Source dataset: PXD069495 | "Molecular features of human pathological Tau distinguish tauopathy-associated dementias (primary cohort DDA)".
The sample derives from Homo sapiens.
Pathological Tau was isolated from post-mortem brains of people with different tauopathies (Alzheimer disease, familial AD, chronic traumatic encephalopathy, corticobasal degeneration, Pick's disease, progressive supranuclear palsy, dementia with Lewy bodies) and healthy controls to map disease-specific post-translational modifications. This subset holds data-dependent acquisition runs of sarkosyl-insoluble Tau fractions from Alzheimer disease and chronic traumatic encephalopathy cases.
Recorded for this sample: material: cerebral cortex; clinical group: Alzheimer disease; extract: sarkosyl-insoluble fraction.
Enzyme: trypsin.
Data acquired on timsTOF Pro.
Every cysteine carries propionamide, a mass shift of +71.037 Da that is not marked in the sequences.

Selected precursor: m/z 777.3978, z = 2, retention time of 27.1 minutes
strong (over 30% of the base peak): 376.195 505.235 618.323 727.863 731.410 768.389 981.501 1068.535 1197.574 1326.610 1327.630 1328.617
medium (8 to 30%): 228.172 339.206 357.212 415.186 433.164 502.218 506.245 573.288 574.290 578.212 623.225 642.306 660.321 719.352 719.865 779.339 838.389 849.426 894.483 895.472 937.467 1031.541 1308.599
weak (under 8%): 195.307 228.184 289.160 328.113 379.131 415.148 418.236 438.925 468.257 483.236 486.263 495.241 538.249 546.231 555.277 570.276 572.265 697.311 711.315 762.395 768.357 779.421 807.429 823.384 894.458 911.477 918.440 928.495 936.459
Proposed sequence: VKEESSYILESNR 99%
PTMs: none | Theoretical neutral mass: 1552.7733 Da | Precursor error: +5.0 ppm | Explained intensity: 66% | Cleavages seen: 11 of 12 | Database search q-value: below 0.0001 | Residues whose order the peaks leave open: N12-R13
Peak labels: 289.16 y2, 376.20 y3, 505.24 y4, 618.32 y5, 731.41 y6, 894.46 y7, 981.50 y8, 1068.54 y9, 1197.57 y10, 1326.61 y11, 727.86 y12 2+, 228.17 b2, 357.21 b3, 486.26 b4, 573.29 b5, 660.32 b6, 823.38 b7, 936.46 b8, 1308.60 y11-H2O, 719.35 y12-NH3 2+, 339.21 b3-H2O, 555.28 b5-H2O, 642.31 b6-H2O, 918.44 b8-H2O, 1031.54 b9-H2O, 768.39 parent-H2O 2+